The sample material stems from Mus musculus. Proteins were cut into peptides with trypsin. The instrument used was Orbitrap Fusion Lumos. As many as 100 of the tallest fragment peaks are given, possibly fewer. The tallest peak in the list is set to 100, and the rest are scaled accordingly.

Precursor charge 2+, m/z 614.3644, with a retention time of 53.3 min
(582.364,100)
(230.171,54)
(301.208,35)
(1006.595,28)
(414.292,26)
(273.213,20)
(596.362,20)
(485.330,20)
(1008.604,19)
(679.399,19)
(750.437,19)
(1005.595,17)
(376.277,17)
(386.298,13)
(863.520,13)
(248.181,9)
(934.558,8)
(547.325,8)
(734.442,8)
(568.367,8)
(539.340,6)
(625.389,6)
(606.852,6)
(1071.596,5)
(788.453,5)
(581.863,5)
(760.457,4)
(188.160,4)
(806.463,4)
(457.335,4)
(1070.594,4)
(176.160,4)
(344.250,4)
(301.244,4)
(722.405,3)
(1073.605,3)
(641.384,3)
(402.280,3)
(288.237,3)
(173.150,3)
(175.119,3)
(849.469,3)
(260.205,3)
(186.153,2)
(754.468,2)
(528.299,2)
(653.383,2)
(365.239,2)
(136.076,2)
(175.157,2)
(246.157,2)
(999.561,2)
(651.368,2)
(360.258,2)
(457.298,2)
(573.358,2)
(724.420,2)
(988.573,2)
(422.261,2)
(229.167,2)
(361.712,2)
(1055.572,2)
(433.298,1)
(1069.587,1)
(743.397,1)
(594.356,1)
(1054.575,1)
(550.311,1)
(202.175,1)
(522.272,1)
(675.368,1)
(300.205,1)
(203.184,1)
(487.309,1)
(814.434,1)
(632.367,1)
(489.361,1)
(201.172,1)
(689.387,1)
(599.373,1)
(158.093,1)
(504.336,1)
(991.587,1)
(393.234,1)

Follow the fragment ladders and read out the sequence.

Precursor: m/z 614.3644; charge: 2+; neutral mass: 1226.714 Da.

y series, C-terminal end first, starting from the mass of water plus a proton (19.018):
y1 376.277: +357.259 = K(+229.16)
y2 539.340: +163.063 = Y
y3 596.362: +57.022 = G
y4 743.397: +147.035 = M(+15.99)
y5 814.434: +71.037 = A
Final y -> MH+: 413.29 = a gap that fits A + L/I, after taking off the terminal +229.16 (order open)

Stepping through the b ions from the N-terminus, beginning from a proton (1.007):
b1 301.208: +300.201 = A with the terminal +229.16
b2 414.292: +113.084 = L/I
b3 485.330: +71.038 = A
b4 632.367: +147.037 = M(+15.99)
b5 689.387: +57.020 = G
Subtracting water and the last b ion from MH+: 520.32 = a gap that fits K(+229.16) + Y (order open)

The peptide in the match is (tmt)-ALAM(ox)GYK(tmt), at 1226.710 Da by calculation. The ladders do not distinguish L from I.

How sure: almost certain
Ions assigned: 136.08 Imm-Y, 230.17 intact tag, 273.21 a1, 301.21 b1, 376.28 y1, 386.30 a2, 414.29 b2, 457.34 a3, 485.33 b3, 539.34 y2, 568.37 b4-CH4SO, 582.36 precursor-CH4SO++, 596.36 y3, 625.39 b5-CH4SO, 632.37 b4, 679.40 y4-CH4SO, 689.39 b5, 743.40 y4, 750.44 y5-CH4SO, 788.45 b6-CH4SO, 814.43 y5, 863.52 y6-CH4SO